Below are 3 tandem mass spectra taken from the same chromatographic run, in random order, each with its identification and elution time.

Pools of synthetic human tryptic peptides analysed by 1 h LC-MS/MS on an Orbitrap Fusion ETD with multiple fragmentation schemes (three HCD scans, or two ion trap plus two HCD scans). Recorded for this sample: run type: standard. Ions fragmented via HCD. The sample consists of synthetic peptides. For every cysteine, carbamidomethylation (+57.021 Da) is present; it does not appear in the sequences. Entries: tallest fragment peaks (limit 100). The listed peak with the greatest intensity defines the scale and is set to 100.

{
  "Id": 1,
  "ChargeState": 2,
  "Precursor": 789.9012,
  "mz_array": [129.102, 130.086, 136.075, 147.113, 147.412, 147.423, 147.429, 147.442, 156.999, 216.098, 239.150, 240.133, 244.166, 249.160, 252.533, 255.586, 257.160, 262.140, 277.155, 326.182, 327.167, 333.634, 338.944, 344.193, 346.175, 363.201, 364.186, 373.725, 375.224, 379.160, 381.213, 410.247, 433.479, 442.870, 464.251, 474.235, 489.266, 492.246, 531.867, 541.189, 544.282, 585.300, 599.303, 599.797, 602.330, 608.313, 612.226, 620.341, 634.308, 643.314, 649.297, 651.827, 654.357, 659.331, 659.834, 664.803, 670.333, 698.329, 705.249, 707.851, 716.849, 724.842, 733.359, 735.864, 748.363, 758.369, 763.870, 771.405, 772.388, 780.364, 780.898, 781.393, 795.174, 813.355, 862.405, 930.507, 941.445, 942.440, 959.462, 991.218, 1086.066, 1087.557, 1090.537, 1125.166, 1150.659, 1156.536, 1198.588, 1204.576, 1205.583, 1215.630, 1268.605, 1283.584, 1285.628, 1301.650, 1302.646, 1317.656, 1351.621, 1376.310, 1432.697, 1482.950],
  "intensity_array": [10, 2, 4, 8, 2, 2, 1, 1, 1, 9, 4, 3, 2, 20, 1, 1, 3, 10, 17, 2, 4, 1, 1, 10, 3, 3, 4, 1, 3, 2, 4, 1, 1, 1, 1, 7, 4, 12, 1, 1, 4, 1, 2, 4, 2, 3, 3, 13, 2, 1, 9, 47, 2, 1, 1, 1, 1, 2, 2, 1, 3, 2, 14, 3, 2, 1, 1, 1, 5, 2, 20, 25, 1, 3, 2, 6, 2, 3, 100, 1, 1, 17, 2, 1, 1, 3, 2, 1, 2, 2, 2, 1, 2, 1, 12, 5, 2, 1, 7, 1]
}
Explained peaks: 147.11 y1 +K, 262.14 y2 +D, 375.22 y3 +L, 489.27 y4 +N, 649.30 y5 +C, 748.36 y6 +V, 862.41 y7 +N, 959.46 y8 +P, 1087.56 y9 +K, 544.28 y9^2+, 608.31 y10^2+ +Q, 1302.65 y11 +S, 651.83 y11^2+, 733.36 y12^2+ +Y, 277.16 b2 +LY, 364.19 b3 +S, 492.25 b4 +Q, 620.34 b5 +K, 930.51 b8 +PNV, 1090.54 b9 +C, 1204.58 b10 +N, 1317.66 b11 +L, 659.33 b11^2+, 1432.70 b12 +D, 716.85 b12^2+, 129.10 y1-H2O, 130.09 y1-NH3, 941.45 y8-H2O, 942.44 y8-NH3, 1198.59 y10-NH3, 599.30 y10-H2O^2+, 599.80 y10-NH3^2+, 1285.63 y11-NH3, 643.31 y11-NH3^2+, 724.84 y12-NH3^2+, 346.18 b3-H2O, 474.24 b4-H2O, 602.33 b5-H2O, 707.85 b12-H2O^2+, 249.16 a2, 464.25 a4, 780.90 precursor-H2O^2+, 781.39 precursor-NH3^2+, 216.10 SQ internal, 257.16 QK internal, 326.18 SQK-H2O internal, 344.19 SQK internal, 379.16 YSQ internal, 698.33 PNVCNL internal, 136.08 Imm-Y, 659.83 b11^2+ iso1, 1205.58 b10 iso1
Candidate peptides:
#1 LYSQKPNVCNLDK [99%]
Elution time: 22.9 minutes

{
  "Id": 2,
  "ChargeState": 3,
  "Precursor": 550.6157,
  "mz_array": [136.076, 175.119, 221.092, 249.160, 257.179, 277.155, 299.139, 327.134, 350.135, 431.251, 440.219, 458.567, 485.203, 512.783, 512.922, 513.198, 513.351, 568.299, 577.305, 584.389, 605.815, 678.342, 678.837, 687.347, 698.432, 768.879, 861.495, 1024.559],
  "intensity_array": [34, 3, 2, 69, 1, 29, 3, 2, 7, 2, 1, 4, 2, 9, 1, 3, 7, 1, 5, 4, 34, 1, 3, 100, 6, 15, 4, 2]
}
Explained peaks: 175.12 y1 +R, 513.35 y4 +PLK, 257.18 y4^2+, 584.39 y5 +A, 698.43 y6 +N, 861.50 y7 +Y, 431.25 y7^2+, 1024.56 y8 +Y, 512.78 y8^2+, 577.31 y9^2+ +E, 605.82 y10^2+ +G, 687.35 y11^2+ +Y, 458.57 y11^3+, 768.88 y12^2+ +Y, 512.92 y12^3+, 277.16 b2 +LY, 440.22 b3 +Y, 568.30 y9-H2O^2+, 678.34 y11-H2O^2+, 678.84 y11-NH3^2+, 249.16 a2, 221.09 YG internal, 299.14 YY-CO internal, 327.13 YY internal, 350.14 YGE internal, 513.20 YYGE internal, 136.08 Imm-Y
Candidate peptides:
#1 LYYGEYYNAPLKR [99%]
Elution time: 31.1 minutes

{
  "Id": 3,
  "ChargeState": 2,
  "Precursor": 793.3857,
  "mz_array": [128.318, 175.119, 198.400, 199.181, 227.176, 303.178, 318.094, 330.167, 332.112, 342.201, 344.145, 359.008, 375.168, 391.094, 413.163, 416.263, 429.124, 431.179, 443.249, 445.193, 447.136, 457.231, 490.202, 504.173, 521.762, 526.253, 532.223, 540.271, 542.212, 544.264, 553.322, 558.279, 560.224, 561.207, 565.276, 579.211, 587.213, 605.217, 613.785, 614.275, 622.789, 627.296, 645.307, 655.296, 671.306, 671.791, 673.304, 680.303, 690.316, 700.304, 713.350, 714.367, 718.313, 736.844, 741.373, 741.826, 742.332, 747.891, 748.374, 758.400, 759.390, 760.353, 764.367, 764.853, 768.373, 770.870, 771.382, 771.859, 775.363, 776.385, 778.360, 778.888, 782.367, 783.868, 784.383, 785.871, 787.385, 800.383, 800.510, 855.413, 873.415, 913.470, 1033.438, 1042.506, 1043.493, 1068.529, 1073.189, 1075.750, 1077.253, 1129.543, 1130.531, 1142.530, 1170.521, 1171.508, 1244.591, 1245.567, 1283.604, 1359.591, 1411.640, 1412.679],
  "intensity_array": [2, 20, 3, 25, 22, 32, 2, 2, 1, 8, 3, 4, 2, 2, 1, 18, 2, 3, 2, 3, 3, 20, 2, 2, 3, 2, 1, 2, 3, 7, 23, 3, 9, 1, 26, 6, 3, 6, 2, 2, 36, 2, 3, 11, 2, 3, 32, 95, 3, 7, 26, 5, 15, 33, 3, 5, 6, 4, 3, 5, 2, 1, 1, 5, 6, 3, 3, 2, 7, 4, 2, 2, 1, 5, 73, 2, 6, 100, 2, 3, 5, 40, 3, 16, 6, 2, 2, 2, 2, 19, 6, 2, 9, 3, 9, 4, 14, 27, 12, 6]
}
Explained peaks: 175.12 y1 +R, 303.18 y2 +Q, 416.26 y3 +I, 553.32 y4 +H, 713.35 y5 +C, 800.38 y6 +S, 913.47 y7 +I, 1042.51 y8 +E, 521.76 y8^2+, 1129.54 y9 +S, 565.28 y9^2+, 622.79 y10^2+ +D, 1359.59 y11 +D, 680.30 y11^2+, 736.84 y12^2+ +L, 227.18 b2 +LL, 342.20 b3 +D, 457.23 b4 +D, 544.26 b5 +S, 673.30 b6 +E, 873.42 b8 +IS, 1170.52 b10 +CH, 1283.60 b11 +I, 1411.64 b12 +Q, 782.37 y6-H2O, 613.79 y10-H2O^2+, 614.28 y10-NH3^2+, 671.31 y11-H2O^2+, 671.79 y11-NH3^2+, 526.25 b5-H2O, 655.30 b6-H2O, 768.37 b7-H2O, 855.41 b8-H2O, 199.18 a2, 645.31 a6, 784.38 precursor-H2O^2+, 318.09 DDS internal, 330.17 SEI internal, 332.11 DSE internal, 344.15 LDD internal, 431.18 LDDS internal, 445.19 DSEI internal, 447.14 DDSE internal
Candidate peptides:
#1 LLDDSEISCHIQR [99%]
Elution time: 29.9 minutes